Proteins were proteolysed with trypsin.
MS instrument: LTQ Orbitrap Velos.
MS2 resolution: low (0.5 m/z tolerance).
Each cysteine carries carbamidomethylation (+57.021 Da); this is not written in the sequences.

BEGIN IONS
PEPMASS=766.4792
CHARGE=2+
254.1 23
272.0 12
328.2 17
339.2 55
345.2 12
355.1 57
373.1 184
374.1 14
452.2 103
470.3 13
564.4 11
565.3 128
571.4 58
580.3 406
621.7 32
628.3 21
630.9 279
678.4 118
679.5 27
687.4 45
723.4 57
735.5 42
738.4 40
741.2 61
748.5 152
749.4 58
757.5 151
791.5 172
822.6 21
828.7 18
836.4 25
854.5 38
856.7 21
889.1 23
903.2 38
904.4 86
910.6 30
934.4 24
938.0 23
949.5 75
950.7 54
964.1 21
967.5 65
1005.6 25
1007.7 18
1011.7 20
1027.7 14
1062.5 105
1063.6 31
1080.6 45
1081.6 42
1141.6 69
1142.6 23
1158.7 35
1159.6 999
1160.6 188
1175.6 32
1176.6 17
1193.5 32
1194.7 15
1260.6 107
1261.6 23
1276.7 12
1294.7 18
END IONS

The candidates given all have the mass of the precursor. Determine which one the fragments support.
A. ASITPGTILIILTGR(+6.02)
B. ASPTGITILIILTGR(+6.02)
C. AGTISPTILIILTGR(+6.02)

A
Series b and y, matched ions: 23 for A, 17 for B and 14 for C.

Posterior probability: 0.99
Marked peaks: 254.1 b3-H2O+ | 339.2 y3+ | 355.1 b4-H2O+ | 373.1 b4+ | 374.1 b4+ isotope | 452.2 y4+ | 565.3 y5+ | 580.3 y11++ | 628.3 b7+ | 630.9 y12++ | 678.4 y6+ | 679.5 y6+ isotope | 687.4 y13++ | 723.4 b8-H2O+ | 741.2 b8+ | 757.5 precursor-H2O++ | 791.5 y7+ | 836.4 b9-H2O+ | 854.5 b9+ | 904.4 y8+ | 949.5 b10-H2O+ | 950.7 b10-H2O+ isotope | 967.5 b10+ | 1005.6 y9+ | 1062.5 y10+ or b11-H2O+ | 1080.6 b11+ | 1141.6 y11-H2O+ | 1159.6 y11+ | 1160.6 y11+ isotope | 1175.6 b12-H2O+ | 1193.5 b12+ | 1194.7 b12+ isotope | 1260.6 y12+ | 1261.6 y12+ isotope | 1294.7 b13+